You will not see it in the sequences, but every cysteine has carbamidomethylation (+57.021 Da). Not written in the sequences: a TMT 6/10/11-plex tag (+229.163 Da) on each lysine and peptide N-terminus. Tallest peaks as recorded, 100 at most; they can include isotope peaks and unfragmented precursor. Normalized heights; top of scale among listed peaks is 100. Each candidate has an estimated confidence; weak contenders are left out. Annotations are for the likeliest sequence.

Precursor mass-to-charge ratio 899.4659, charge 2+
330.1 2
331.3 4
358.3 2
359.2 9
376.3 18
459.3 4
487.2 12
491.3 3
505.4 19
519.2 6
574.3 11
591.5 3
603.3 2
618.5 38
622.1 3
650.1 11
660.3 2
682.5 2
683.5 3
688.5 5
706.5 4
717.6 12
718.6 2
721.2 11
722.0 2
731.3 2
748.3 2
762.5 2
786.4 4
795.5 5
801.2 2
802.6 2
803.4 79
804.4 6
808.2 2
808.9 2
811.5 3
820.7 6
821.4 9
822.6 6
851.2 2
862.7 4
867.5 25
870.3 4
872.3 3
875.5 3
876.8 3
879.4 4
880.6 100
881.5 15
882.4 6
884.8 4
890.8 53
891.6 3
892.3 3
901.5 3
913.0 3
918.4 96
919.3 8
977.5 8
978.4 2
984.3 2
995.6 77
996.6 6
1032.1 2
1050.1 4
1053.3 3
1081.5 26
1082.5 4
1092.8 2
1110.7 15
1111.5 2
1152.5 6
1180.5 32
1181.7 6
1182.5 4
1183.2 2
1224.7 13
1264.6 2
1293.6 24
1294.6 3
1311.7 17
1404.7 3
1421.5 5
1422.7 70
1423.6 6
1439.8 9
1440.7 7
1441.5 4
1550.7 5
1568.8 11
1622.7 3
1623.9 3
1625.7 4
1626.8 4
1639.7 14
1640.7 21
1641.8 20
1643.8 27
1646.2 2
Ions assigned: 331.3 [a1], 358.3 [y1-H2O], 359.2 [b1], 376.3 [y1], 459.3 [a2], 487.2 [b2], 505.4 [y2], 574.3 [b3], 618.5 [y3], 688.5 [b4], 717.6 [y4], 718.6 [y4 isotope], 786.4 [b5-NH3], 803.4 [b5], 804.4 [b5 isotope], 880.6 [y5], 881.5 [y5 isotope], 890.8 [p-H2O 2+], 918.4 [b6], 919.3 [b6 isotope], 977.5 [y6-H2O], 978.4 [y6-H2O isotope], 995.6 [y6], 996.6 [y6 isotope], 1081.5 [b7], 1082.5 [b7 isotope], 1110.7 [y7], 1180.5 [b8], 1181.7 [b8 isotope], 1224.7 [y8], 1293.6 [b9], 1311.7 [y9], 1404.7 [b10-H2O], 1422.7 [b10], 1423.6 [b10 isotope], 1439.8 [y10], 1440.7 [y10 isotope]
Candidate: EQSNDDYVLEK [very strong, 99%]
Chemical formula: C72[13C]8H126N16[15N]2O28
Calculated monoisotopic mass: 1796.9198 Da
Mass error: -1.4 ppm
Protein: DNA excision repair protein ERCC-6 (ERCC6, Q03468)
Protein positions: 1244-1254
Order not shown by the fragments: none

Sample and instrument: Sample: Homo sapiens. Recorded for this sample: fraction: 5. Digestion enzyme: trypsin. Instrument: Orbitrap Fusion Lumos (fragmentation by CID). Fragments were measured at unit resolution, so match them within 0.5 m/z.